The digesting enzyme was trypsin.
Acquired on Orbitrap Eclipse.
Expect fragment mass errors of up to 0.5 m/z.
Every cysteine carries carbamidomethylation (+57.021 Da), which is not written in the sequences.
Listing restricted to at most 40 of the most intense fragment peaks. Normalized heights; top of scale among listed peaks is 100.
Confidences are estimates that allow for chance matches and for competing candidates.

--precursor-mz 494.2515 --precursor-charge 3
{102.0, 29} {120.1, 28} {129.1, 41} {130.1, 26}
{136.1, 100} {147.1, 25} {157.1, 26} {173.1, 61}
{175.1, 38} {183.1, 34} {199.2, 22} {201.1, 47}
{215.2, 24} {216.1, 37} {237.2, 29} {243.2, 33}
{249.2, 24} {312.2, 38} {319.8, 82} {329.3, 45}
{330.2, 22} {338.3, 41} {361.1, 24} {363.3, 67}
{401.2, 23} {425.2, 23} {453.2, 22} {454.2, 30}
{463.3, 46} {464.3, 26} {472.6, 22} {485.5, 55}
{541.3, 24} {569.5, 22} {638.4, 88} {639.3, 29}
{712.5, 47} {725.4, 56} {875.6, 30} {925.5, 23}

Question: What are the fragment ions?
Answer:
175.1,y1 +R
541.3,y5
638.4,y6 +P
319.8,y6²⁺
725.4,y7 +S
363.3,y7²⁺
925.5,y9 +SL
463.3,y9²⁺
201.1,b2 +EA
157.1,y1-H2O
454.2,y9-H2O²⁺
183.1,b2-H2O
312.2,b3-H2O
425.2,b4-H2O
102.0,a1
173.1,a2
639.3,y6 iso1

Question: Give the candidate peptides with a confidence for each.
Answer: EAELISLSPGGHDR
Estimated confidence: secure
Other contenders: nothing close